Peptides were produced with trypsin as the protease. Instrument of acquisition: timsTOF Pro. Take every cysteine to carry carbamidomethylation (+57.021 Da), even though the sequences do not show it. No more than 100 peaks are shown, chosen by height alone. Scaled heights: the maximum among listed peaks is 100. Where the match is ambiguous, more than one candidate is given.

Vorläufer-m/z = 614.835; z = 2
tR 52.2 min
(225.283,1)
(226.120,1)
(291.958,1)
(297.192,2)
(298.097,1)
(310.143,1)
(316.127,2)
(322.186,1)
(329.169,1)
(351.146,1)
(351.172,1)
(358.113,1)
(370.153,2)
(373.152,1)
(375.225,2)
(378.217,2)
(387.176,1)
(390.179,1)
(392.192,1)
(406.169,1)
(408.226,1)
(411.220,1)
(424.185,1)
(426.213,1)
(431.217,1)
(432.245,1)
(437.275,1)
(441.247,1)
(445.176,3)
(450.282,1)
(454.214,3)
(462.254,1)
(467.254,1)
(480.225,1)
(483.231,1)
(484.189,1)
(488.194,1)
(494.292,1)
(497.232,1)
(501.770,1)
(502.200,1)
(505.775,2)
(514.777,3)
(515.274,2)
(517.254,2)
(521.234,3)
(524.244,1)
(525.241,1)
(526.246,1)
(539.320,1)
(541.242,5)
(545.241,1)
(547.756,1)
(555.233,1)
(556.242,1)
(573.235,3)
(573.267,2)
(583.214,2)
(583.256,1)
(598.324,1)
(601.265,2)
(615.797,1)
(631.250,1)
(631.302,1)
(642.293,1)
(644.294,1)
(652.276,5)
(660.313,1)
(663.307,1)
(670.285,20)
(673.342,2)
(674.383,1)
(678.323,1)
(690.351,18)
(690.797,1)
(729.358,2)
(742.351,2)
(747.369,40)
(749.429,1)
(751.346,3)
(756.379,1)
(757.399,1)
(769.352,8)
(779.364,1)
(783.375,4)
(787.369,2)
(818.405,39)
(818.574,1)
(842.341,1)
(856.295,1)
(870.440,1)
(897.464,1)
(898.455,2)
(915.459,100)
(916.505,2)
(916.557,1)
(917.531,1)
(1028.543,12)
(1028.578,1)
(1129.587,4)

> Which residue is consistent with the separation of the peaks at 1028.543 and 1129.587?
With a residue mass of 101.048, threonine (T) matches the gap of 101.044.

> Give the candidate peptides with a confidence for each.
VTLPAGPMSEVK (very strong)

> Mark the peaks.
226.120: internal PAG | 373.152: internal GPMS | 375.225: y3 | 445.176: internal PMSE | 454.214: internal PAGPM | 462.254: y4 | 505.775: y10-H2O(2+) | 514.777: y10(2+) | 515.274: y10(2+) 13C | 539.320: b6 | 541.242: internal PAGPMS | 690.351: y6 | 729.358: y7-H2O | 747.369: y7 | 818.405: y8 | 897.464: y9-H2O | 915.459: y9 | 1028.543: y10 | 1129.587: y11

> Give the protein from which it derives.
ZP domain-containing protein (LOC110488251, A0A8C7NWB9, Oncorhynchus mykiss), residues 144 to 155 (other genes whose proteins hold it: 4).

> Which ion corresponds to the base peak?
Identity of m/z 915.459: y9 - the last 9 residues (PAGPMSEVK), charge 1+.

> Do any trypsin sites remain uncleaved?
None present.